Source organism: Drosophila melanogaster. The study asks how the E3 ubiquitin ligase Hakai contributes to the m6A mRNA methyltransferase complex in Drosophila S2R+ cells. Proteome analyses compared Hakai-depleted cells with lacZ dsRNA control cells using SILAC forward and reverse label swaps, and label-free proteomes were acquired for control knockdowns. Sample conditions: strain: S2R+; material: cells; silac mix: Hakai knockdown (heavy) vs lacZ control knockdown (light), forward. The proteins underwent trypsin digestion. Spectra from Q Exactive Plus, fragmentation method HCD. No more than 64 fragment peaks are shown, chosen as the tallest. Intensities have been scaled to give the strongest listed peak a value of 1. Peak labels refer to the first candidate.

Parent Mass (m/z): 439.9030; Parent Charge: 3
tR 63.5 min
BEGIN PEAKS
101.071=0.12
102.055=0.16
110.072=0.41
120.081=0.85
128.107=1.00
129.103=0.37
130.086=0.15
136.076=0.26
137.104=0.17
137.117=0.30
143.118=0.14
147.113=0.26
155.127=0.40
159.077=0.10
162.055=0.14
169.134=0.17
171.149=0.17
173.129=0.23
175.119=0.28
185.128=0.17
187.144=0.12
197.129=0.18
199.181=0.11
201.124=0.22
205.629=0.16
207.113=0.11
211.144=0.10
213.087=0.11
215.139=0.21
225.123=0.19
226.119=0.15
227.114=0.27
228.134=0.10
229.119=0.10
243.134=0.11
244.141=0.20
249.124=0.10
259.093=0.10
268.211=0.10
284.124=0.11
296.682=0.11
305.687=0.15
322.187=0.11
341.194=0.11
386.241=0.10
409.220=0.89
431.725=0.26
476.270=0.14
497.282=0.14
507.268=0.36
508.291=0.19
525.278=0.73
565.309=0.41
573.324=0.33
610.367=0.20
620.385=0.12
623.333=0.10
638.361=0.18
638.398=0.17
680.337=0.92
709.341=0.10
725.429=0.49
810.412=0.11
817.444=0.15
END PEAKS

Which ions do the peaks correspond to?
680.34 = y6, 409.22 = y3, 120.08 = F immonium, 525.28 = b5, 565.31 = y5, 507.27 = b5-H2O, 175.12 = y1, 227.11 = b2-NH3, 431.73 = y8-H2O^2, 244.14 = b2, 610.37 = a6, 508.29 = y4, 638.36 = b6, 497.28 = a5, 341.19 = b3, 322.19 = y2, 810.41 = b8

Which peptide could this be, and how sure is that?
1) SRPPSLN(deam)GVSFR | 99%

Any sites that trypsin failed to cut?
The peptide contains none.